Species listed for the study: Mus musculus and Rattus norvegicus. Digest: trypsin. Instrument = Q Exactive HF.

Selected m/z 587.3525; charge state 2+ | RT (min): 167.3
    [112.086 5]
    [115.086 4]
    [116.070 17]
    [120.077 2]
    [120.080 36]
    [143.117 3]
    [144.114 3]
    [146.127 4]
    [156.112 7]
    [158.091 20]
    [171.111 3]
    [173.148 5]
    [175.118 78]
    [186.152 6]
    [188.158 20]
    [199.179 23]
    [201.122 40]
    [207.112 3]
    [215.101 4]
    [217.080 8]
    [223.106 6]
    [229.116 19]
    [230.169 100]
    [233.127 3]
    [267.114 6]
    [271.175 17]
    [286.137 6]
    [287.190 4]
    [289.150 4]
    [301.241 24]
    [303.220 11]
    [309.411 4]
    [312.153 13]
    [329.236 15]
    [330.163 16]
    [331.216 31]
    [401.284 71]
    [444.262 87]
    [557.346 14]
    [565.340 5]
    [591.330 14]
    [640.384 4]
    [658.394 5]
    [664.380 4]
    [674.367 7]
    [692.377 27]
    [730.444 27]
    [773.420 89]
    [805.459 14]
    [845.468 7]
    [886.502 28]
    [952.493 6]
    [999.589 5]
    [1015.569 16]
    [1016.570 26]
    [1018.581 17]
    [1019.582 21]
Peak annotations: 175.118 = y1 | 401.284 = y3 | 730.444 = y6 | 845.468 = y7 | 329.236 = b1 | 444.262 = b2 | 557.346 = b3 | 658.394 = b4 | 773.420 = b5 | 886.502 = b6 | 999.589 = b7 | 158.091 = y1-NH3 | 271.175 = y2-NH3 | 640.384 = b4-H2O | 301.241 = a1 | 201.122 = int(DI-CO) | 217.080 = int(TD) | 229.116 = int(DI) | 312.153 = int(DIT-H2O) | 330.163 = int(DIT) | 112.086 = immonium R-NH3 | 230.169 = whole tag
ID: [+229.1629]-VDITDLIR (0.99)
Modifications: a TMT 6/10/11-plex tag on the N-terminus; Molecular formula: C49[13C]4H93N12[15N]O16; Share of listed intensity explained: 65%; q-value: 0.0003; Observed mass: 1172.690 Da; Residues whose order the peaks leave open: none